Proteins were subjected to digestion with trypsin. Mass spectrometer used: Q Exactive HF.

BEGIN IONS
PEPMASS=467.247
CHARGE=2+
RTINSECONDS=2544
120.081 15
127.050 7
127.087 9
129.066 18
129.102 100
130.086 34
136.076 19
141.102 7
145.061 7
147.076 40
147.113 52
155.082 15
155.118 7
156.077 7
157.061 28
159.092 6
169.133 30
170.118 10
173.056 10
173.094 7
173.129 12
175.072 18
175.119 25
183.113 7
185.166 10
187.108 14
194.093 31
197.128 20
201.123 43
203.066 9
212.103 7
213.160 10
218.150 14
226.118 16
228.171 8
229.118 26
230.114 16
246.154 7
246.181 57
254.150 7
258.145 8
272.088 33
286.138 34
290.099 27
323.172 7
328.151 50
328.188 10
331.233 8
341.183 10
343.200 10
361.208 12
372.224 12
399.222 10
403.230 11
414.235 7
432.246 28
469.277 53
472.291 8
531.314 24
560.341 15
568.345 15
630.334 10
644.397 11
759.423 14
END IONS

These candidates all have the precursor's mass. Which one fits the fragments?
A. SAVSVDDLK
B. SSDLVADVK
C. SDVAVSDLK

B, that is, SSDLVADVK.

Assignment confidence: 99%
Annotated peaks:
y1-H2O+: 129.102
y1-NH3+: 130.086
a2+: 147.076
y1+: 147.113
b2-H2O+: 157.061
b2+: 175.072
y2-H2O+: 228.171
y2+: 246.181
b3-H2O+: 272.088
internal VAD: 286.138
b3+: 290.099
internal DLV: 328.188
y3-H2O+: 343.200
y3+: 361.208
internal DLVA: 399.222
y4-H2O+: 414.235
y4+: 432.246
y5+: 531.314
y6+: 644.397
y7+: 759.423